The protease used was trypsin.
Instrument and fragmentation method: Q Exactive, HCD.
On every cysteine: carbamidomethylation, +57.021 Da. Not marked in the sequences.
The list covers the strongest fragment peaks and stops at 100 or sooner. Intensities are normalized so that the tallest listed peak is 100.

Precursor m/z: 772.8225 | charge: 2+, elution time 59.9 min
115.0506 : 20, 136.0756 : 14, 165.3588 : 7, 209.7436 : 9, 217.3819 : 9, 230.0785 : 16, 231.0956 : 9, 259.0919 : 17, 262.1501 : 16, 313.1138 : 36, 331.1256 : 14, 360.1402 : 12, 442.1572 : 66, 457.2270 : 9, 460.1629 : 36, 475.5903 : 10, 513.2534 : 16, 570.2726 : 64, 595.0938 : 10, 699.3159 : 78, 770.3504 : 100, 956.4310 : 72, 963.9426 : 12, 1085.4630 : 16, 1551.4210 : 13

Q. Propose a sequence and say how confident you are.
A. [+43.0058]-ADTEEWAEGGGHSR
P(correct): 90%

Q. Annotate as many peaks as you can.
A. y2 262.1501, y5 513.2534, y6 570.2726, y7 699.3159, y8 770.3504, y9 956.4310, y10 1085.4630, b1 115.0506, b2 230.0785, b3 331.1256, b4 460.1629, b3-H2O 313.1138, b4-H2O 442.1572, int. TE 231.0956, int. EE 259.0919, int. TEE 360.1402

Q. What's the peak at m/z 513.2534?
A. The ion y5 gives the peak at m/z 513.2534; it corresponds to the last 5 residues (GGHSR), charge 1+.

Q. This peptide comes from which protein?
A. Secretogranin-1 (CHGB, A0A5F8A667), residues 171 to 184 (shared; other genes: 1).

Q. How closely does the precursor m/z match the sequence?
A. theoretical_mz=772.8217; error=+1.1 ppm.

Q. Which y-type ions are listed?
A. y2, y5, y6, y7, y8, y9 and y10.